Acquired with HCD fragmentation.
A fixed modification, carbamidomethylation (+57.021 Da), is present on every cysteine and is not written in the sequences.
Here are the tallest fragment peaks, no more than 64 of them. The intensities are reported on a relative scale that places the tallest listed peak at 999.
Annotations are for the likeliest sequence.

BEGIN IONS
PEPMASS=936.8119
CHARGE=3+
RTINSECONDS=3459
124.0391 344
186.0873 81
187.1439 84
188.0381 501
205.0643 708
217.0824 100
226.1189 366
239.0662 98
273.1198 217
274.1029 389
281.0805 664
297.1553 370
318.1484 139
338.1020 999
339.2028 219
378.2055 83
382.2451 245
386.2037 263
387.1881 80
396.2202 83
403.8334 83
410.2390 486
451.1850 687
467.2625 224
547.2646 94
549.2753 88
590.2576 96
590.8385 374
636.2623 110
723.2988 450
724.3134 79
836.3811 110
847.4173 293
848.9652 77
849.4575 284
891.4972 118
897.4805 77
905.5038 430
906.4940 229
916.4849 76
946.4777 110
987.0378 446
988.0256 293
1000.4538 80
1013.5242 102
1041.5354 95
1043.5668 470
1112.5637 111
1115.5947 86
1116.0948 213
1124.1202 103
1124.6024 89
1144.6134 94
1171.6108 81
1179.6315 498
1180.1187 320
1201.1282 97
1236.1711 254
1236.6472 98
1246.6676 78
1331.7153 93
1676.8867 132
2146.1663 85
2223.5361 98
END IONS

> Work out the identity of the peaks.
281.0805 [y2], 338.1020 [y3], 451.1850 [y4], 636.2623 [y6], 723.2988 [y7], 836.3811 [y8], 1041.5354 [y19²⁺], 1171.6108 [y21²⁺], 226.1189 [b3], 297.1553 [b4], 410.2390 [b5], 467.2625 [b6], 1013.5242 [b11], 1112.5637 [b12], 848.9652 [b17²⁺], 905.5038 [b18²⁺], 987.0378 [b19²⁺], 1043.5668 [b20²⁺], 1115.5947 [b22²⁺], 1179.6315 [b23²⁺], 1236.1711 [b24²⁺], 217.0824 [y2-CH4SO], 274.1029 [y3-CH4SO], 387.1881 [y4-CH4SO], 382.2451 [a5], 186.0873 [int. GQ], 205.0643 [int. GM[+15.9949]], 273.1198 [int. SGQ], 318.1484 [int. IGM[+15.9949]], 339.2028 [int. PGAI], 378.2055 [int. TIY], 386.2037 [int. SQAV], 1116.0948 [b22²⁺ iso1]

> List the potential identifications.
- APGAIGPYSQAVLVDRTIYISGQIGM[+15.9949]D (confidence 99%)

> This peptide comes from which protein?
2-iminobutanoate/2-iminopropanoate deaminase (RIDA, P52758), residues 14 to 40.

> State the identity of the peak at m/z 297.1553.
m/z 297.1553 is identified as b4, representing the first 4 residues (APGA), charge 1+.

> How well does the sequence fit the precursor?
The computed m/z is 936.8127; the error is therefore -0.9 ppm.

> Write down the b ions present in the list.
b3, b4, b5, b6, b11, b12, b17, b18, b19, b20, b22, b23 and b24.